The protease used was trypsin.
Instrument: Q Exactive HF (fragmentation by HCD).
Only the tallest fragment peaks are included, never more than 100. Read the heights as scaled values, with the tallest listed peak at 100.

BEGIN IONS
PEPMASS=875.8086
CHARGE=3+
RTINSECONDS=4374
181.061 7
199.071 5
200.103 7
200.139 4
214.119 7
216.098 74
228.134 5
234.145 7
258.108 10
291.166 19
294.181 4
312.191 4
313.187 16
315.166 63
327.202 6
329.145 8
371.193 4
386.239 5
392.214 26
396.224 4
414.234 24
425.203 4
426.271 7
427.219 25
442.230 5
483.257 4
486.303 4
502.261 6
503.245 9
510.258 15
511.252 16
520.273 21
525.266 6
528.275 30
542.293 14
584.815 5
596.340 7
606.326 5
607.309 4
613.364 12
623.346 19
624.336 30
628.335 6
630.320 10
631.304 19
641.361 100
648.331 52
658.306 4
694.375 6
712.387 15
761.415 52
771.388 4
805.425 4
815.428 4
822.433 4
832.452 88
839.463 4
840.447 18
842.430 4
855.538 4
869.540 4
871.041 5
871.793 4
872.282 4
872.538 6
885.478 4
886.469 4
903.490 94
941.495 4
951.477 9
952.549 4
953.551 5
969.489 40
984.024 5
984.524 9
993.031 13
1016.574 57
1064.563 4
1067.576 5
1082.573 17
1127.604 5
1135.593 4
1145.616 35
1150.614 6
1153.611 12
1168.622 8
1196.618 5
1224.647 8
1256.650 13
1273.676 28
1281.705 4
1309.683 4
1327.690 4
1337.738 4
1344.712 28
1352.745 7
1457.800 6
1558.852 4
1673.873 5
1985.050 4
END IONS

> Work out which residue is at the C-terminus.
Lysine, i.e. K.

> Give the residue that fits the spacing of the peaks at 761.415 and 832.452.
The distance between the peaks is 71.037, which fits the residue mass of alanine (A), 71.037.

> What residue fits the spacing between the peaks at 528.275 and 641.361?
With a residue mass of 113.084, leucine or isoleucine (L/I) matches the gap of 113.086.

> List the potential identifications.
SQVVNIPTLDTLAQELAAIQQTGSK
Certainty: 99%

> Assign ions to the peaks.
234.15: y(2) | 291.17: y(3) | 392.21: y(4) | 520.27: y(5) | 648.33: y(6) | 761.42: y(7) | 832.45: y(8) | 903.49: y(9) | 1016.57: y(10) | 1145.62: y(11) | 1273.68: y(12) | 1344.71: y(13) | 1457.80: y(14) | 1558.85: y(15) | 1673.87: y(16) | 1985.05: y(19) | 993.03: y(19)++ | 216.10: b(2) | 315.17: b(3) | 414.23: b(4) | 528.28: b(5) | 641.36: b(6) | 839.46: b(8) | 952.55: b(9) | 1067.58: b(10) | 1168.62: b(11) | 1281.71: b(12) | 1352.75: b(13) | 502.26: y(5)-H2O | 503.25: y(5)-NH3 | 630.32: y(6)-H2O | 631.30: y(6)-NH3 | 815.43: y(8)-NH3 | 885.48: y(9)-H2O | 886.47: y(9)-NH3 | 1127.60: y(11)-H2O | 1256.65: y(12)-NH3 | 628.34: y(12)-H2O++ | 1327.69: y(13)-NH3 | 984.02: y(19)-H2O++ | 984.52: y(19)-NH3++ | 199.07: b(2)-NH3 | 396.22: b(4)-H2O | 511.25: b(5)-NH3 | 623.35: b(6)-H2O | 624.34: b(6)-NH3 | 822.43: b(8)-NH3 | 1150.61: b(11)-H2O | 386.24: a(4) | 613.36: a(6) | 200.10: int(AQ) | 200.14: int(QV-CO) | 214.12: int(VN) | 228.13: int(QV) | 258.11: int(QE) | 294.18: int(IPT-H2O) | 312.19: int(IPT) | 313.19: int(VVN) | 327.20: int(QVV) | 329.15: int(AQE) | 371.19: int(QEL) | 426.27: int(VVNI) | 427.22: int(PTLD) | 442.23: int(LAQE) | 953.55: b(9) M+1

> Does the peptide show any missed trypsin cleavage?
No site was missed.

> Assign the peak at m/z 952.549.
The ion at m/z 952.549 is b(9), corresponding to the first 9 residues (SQVVNIPTL), charge 1+.

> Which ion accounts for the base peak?
The ion b(6) accounts for m/z 641.361: the first 6 residues (SQVVNI), charge 1+.

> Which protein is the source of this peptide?
Slr1926 protein (slr1926, P74478), residues 58 to 82.